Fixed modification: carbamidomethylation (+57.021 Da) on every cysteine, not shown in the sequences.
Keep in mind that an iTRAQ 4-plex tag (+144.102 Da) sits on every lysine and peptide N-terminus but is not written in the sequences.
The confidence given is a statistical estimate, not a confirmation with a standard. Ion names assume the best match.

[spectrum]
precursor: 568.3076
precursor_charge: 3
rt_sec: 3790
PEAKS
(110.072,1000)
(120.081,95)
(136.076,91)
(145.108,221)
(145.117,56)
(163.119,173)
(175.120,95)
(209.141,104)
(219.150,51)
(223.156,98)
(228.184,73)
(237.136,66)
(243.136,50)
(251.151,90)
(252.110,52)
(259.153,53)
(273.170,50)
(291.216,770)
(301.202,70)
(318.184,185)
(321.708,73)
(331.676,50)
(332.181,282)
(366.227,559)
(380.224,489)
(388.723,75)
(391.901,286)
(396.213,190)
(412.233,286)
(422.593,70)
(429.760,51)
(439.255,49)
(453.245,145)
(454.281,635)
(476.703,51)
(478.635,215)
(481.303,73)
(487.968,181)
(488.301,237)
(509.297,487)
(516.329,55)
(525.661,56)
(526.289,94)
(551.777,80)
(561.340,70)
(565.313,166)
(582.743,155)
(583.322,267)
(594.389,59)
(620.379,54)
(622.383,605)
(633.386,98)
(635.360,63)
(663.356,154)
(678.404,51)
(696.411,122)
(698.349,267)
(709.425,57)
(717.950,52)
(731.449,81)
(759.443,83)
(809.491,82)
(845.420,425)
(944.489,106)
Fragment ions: 291.216 = y(1)+; 454.281 = y(2)+; 583.322 = y(3)+; 698.349 = y(4)+; 845.420 = y(5)+; 944.489 = y(6)+; 259.153 = b(1)+; 396.213 = b(2)+; 509.297 = b(3)+; 622.383 = b(4)+; 759.443 = b(5)+; 380.224 = b(5)++; 429.760 = b(6)++; 565.313 = y(3)-H2O+; 481.303 = a(3)+; 594.389 = a(4)+; 731.449 = a(5)+; 209.141 = int(HV-CO); 223.156 = int(HL-CO); 237.136 = int(HV); 251.151 = int(HL); 110.072 = immonium H; 120.081 = immonium F; 136.076 = immonium Y; 145.108 = tag ion
Peptide matches:
- NHLLHVFDEYK, 0.99
Elemental formula: C74[13C]6H119N19[15N]2O20 | Theoretical neutral mass: 1701.9082 Da | Bonds covered: 10 of 10 | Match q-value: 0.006 | Order taken from the database: none

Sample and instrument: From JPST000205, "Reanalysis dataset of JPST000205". Organism of origin: Homo sapiens. The sample: strain: HCT116; material: cells; health: colorectal cancer; itraq mix: metastatic clone (116, 117) vs non-metastatic parent clone (114, 115). The protease used was trypsin. Spectra from LTQ Orbitrap Velos.